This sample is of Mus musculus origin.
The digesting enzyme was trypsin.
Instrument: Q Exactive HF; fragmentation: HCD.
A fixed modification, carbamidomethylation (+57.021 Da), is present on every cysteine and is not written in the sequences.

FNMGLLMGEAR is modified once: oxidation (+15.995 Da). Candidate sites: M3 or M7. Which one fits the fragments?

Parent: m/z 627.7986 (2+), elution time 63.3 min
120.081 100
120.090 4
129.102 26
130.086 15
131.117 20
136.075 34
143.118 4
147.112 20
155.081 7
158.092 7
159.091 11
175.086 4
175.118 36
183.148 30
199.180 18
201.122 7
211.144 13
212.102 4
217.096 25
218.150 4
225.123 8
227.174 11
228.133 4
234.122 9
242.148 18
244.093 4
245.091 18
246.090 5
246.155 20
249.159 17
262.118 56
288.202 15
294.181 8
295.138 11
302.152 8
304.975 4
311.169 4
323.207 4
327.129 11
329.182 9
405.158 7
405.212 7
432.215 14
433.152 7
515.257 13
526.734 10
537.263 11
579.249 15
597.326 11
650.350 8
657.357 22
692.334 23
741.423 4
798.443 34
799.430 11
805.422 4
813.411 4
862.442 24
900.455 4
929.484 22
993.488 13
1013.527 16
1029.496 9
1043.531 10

The site is M7: FNMGLLM[Oxidation]GEAR. Judged by y7+ at 805.422 and y8+ at 862.442, the fit is to M7 and not to M3.

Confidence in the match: 99%
Peak labels: 120.081 [immonium F] | 158.092 [y1-NH3+] | 175.118 [y1+] | 234.122 [a2+] | 245.091 [b2-NH3+] | 246.155 [y2+] | 262.118 [b2+] | 302.152 [internal MGL] | 432.215 [y4+] | 433.152 [b4-NH3+] | 515.257 [y5-CH4SO+] | 579.249 [y5+] | 692.334 [y6+] | 741.423 [y7-CH4SO+] | 798.443 [y8-CH4SO+] | 805.422 [y7+] | 862.442 [y8+] | 929.484 [y9-CH4SO+] | 993.488 [y9+] | 1043.531 [y10-CH4SO+]